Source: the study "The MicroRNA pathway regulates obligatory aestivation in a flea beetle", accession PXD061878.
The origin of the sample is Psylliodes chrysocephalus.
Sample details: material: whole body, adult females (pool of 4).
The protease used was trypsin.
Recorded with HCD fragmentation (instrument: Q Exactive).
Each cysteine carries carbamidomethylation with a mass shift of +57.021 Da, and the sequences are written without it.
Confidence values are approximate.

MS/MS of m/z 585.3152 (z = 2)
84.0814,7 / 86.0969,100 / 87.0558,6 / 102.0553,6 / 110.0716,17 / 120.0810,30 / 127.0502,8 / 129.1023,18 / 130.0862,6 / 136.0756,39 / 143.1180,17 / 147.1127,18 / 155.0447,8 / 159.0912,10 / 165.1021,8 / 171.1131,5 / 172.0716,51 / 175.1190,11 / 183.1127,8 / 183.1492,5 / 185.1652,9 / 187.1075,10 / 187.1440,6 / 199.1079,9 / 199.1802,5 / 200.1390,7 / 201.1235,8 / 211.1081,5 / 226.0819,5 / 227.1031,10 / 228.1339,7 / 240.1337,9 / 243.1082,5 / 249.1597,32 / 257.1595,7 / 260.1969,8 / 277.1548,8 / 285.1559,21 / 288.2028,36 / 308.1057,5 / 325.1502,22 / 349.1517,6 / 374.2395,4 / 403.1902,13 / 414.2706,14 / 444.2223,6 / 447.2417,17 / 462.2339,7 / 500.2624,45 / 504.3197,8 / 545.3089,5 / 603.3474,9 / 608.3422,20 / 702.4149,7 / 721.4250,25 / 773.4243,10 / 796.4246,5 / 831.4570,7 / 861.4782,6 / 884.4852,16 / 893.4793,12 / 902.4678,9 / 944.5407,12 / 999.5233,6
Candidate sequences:
1. GLPEDIMPGIK [very high]
Modified residues: none
Monoisotopic mass: 1168.6162 Da
Explained intensity: 31%
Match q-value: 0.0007
Protein: Ubiquitin-like domain-containing protein (PSYICH_LOCUS15493, A0A9P0GNV4)
Location: 187-197
Precursor neutral mass: 1168.616 Da
Order not fixed by the main ion series: G1-L2, D5-I6, P8-G9
Ions assigned: 84.08 (Imm-K-NH3), 86.10 (Imm-L/I), 102.06 (Imm-E), 129.10 (y1-H2O), 130.09 (y1-NH3), 143.12 (a2), 147.11 (y1), 171.11 (b2), 260.20 (y2), 414.27 (y4), 500.26 (y9^2), 545.31 (y5), 773.42 (y7), 902.47 (y8), 999.52 (y9)
Apparently also in the isolation window: GNLYISFNIK, charge 2, m/z 584.82; its peaks: 172.07 (b2), 285.16 (b3), 374.24 (y3), 608.34 (y5), 721.43 (y6), 884.49 (y7)